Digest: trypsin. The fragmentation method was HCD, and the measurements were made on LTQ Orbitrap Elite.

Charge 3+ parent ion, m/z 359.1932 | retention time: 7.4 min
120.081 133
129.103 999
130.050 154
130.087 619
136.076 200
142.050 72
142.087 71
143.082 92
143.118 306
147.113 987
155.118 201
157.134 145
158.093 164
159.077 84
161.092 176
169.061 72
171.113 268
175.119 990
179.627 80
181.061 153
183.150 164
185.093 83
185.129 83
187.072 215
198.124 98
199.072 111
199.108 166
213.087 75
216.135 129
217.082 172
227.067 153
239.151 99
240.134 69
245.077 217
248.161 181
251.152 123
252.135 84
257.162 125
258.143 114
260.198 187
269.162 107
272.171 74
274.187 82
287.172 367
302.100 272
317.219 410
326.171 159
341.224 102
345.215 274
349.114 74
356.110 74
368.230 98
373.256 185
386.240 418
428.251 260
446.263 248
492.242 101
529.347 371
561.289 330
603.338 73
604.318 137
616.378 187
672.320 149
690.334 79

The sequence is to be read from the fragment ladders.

In neutral form, the 3+ precursor at m/z 359.1932 has a mass of 1074.558 Da.

y ions in order from the C-terminus, measured from water plus a proton (19.018):
y1 147.113: +128.095 = K
y2 260.198: +113.085 = L/I
y3 317.219: +57.021 = G
y4 446.263: +129.044 = E
y5 561.289: +115.026 = D
y6 690.334: +129.045 = E
Spacing between the final y ion and MH+: 385.23 = an open gap

The b ions, taken from the N-terminus, build up from a proton (1.007):
b2 216.135: +215.128 = a gap consistent with K + S
b3 287.172: +71.037 = A
b4 386.240: +99.068 = V

These singly charged ions give only part of the sequence: <215.128>AVEDEGLK. Each L may be isoleucine.

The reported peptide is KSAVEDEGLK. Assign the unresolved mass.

KS weighs 215.127, for the gap of 215.128.
Its calculated mass is 1074.556 Da, and the precursor gives 1074.558.

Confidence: 99%
Ion assignments:
y1-H2O: 129.103
y1-NH3: 130.087
y1: 147.113
b2-H2O: 198.124
b2-NH3: 199.108
b2: 216.135
b5++: 258.143
y2: 260.198
b3-H2O: 269.162
b3: 287.172
int. DEG: 302.100
y3: 317.219
b4-H2O: 368.230
b4: 386.240
y4-H2O: 428.251
y4: 446.263
y5: 561.289
y6-H2O: 672.320
y6: 690.334